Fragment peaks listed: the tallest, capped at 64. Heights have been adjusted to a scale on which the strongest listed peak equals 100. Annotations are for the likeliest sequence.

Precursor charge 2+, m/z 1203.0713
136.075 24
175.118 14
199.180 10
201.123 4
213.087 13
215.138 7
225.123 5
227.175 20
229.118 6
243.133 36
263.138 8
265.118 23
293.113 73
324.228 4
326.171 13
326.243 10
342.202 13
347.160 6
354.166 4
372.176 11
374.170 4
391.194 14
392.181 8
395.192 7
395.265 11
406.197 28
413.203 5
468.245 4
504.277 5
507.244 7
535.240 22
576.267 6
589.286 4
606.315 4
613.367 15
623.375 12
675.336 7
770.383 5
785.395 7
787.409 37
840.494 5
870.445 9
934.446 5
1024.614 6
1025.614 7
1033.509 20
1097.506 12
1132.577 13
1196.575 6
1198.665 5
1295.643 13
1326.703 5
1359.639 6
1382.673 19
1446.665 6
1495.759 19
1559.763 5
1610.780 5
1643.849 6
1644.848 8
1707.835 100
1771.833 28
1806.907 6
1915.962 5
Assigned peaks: 136.075 Imm-Y | 175.118 y1+ | 265.118 a2+ | 293.113 b2+ | 326.171 internal EVP | 342.202 internal LEV | 354.166 internal ELE-H2O | 372.176 internal ELE | 374.170 y3-NH3+ | 391.194 y3+ | 406.197 b3+ | 413.203 internal PDLS | 504.277 y4+ | 507.244 a4+ | 535.240 b4+ | 576.267 internal PDLSY | 675.336 internal PDLSYV | 770.383 y6-NH3+ | 787.409 y6+ | 870.445 y7-CH4SO+ | 934.446 y7+ | 1033.509 y8-CH4SO+ | 1097.506 y8+ | 1132.577 y9-CH4SO+ | 1196.575 y9+ | 1295.643 y10-CH4SO+ | 1359.639 y10+ | 1382.673 y11-CH4SO+ | 1446.665 y11+ | 1495.759 y12-CH4SO+ | 1559.763 y12+ | 1610.780 y13-CH4SO+ | 1707.835 y14-CH4SO+ | 1771.833 y14+ | 1806.907 y15-CH4SO+
Plausible peptides:
#1 YELEVPDLSYVYM[+15.9949]PWISER | 0.99
Chemical formula: C112H161N23O34S; Calculated monoisotopic mass: 2404.1297 Da; Order taken from the database: Y1-E2, P6-D7, P14-W15, S17-E18
Likely co-fragmented peptide: LIVVDGVFSM[+15.9949]EGDLANLPEIVR, charge 2, m/z 1201.63; its peaks: 227.175 b2+ | 326.243 b3+ | 613.367 y5+ | 840.494 y7+ | 1024.614 y9+

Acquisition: This sample is of Prevotella intermedia ATCC 25611 = DSM 20706 origin. Sample details: strain: ATCC 25611; medium: brain-heart infusion and tryptic soy broth with hemin, vitamin K and cysteine; time: 24 h growth. Proteolysis was carried out with trypsin. The instrument used was Orbitrap Fusion Lumos.